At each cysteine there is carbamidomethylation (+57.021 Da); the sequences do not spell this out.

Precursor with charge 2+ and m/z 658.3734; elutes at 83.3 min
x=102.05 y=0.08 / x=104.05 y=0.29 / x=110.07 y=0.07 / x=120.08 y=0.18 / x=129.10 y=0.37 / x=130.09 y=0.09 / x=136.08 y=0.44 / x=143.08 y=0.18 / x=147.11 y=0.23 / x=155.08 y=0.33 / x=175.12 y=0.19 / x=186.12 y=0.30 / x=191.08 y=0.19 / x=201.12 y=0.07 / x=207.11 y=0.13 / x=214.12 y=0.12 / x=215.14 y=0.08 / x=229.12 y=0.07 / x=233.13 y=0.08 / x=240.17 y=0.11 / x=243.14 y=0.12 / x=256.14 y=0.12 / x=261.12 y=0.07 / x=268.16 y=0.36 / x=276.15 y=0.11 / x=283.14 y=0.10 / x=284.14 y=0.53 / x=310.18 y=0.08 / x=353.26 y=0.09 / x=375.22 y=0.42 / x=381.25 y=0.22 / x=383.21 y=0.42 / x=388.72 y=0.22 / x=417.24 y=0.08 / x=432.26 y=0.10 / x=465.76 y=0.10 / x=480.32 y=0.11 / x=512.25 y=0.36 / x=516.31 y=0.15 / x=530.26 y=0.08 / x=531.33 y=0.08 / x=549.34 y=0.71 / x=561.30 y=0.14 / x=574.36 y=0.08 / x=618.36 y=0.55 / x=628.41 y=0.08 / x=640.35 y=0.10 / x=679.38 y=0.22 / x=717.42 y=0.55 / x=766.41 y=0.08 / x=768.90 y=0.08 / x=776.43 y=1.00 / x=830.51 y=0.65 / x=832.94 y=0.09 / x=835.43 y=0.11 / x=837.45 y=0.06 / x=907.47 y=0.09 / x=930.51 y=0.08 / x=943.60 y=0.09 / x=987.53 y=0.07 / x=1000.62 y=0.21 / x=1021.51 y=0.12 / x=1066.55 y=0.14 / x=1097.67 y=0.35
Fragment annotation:
  104.05 M immonium
  175.12 y1
  191.08 a2
  268.16 int PGI
  381.25 int PGIL
  432.26 y4
  480.32 int PGILV
  531.33 y5
  549.34 y11^2+
  618.36 y6
  717.42 y7
  830.51 y8
  943.60 y9
  1000.62 y10
  1097.67 y11
Likeliest peptide: SMPGILVSVSAVR
Probability correct: 99%
Modified residues: none; Elemental formula: C57H102N16O17S; Calculated mass: 1314.7330 Da; Explained intensity: 35%; Bonds covered: 9 of 12; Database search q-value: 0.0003; Order not fixed by the main ion series: S1-M2, S10-V12

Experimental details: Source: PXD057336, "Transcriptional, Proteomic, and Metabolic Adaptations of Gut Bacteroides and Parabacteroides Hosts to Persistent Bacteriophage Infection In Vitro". Digestion of the proteins employed trypsin. Instrument = Orbitrap Exploris 480; fragmentation = HCD.